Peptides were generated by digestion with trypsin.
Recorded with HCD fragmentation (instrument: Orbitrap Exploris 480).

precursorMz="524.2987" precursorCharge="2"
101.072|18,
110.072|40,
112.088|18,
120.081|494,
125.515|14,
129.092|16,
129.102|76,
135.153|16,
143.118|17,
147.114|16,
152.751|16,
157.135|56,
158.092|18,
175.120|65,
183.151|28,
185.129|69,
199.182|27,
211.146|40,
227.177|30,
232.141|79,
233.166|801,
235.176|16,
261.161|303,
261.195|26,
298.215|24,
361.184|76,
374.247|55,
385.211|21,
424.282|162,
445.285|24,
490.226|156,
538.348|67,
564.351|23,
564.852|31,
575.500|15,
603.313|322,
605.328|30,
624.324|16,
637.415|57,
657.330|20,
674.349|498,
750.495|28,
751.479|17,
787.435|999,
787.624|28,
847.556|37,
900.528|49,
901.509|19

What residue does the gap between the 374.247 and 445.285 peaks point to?
Gap: 71.038 | Match: alanine (A) | Residue mass: 71.037

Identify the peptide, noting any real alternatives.
FILALEEGR
Probability: 0.99
Alternatives: none in contention

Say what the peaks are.
175.120 y1
232.141 y2
361.184 y3
490.226 y4
603.313 y5
674.349 y6
787.435 y7
900.528 y8
261.161 b2
374.247 b3
445.285 b4
158.092 y1-17
657.330 y6-17
385.211 y7-18^2
233.166 a2
157.135 LA-28 internal
185.129 LA internal
199.182 IL-28 internal
227.177 IL internal
298.215 ILA internal
112.088 imm. R-17
120.081 imm. F

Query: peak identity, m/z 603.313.
Assignment for m/z 603.313: y5, i.e. the last 5 residues (LEEGR), charge 1+.